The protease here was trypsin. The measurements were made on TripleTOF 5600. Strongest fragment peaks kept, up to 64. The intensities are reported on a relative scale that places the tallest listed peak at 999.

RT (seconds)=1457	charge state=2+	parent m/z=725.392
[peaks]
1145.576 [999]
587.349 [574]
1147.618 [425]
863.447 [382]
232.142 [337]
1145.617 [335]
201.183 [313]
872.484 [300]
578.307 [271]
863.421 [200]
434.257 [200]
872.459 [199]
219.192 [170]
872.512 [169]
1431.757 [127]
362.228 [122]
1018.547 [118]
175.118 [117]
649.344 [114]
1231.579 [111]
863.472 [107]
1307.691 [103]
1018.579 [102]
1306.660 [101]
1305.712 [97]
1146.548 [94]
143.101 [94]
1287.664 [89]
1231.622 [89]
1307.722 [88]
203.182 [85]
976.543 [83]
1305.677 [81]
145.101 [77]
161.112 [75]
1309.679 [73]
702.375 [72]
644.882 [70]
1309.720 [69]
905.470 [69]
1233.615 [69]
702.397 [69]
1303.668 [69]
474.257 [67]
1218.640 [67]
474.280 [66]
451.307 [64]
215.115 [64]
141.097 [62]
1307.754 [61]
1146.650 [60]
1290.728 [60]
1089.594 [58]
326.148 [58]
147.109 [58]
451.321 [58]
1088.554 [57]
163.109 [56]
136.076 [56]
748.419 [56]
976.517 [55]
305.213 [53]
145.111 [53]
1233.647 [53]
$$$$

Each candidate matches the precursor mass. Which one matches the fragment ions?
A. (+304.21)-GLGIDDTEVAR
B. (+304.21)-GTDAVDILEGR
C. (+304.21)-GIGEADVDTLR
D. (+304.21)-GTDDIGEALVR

B. In terms of matched b and y ions, the counts are 4 for A, 14 for B, 3 for C and 7 for D.

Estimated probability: 99%
Fragment annotation: 175.118 (y1) | 215.115 (y2-NH3) | 232.142 (y2) | 305.213 (whole tag) | 362.228 (b1) | 578.307 (b3) | 587.349 (y5) | 649.344 (b4) | 702.375 (y6) | 748.419 (b5) | 863.447 (b6) | 872.484 (y8) | 976.517 (b7) | 1088.554 (y10) | 1089.594 (b8) | 1218.640 (b9)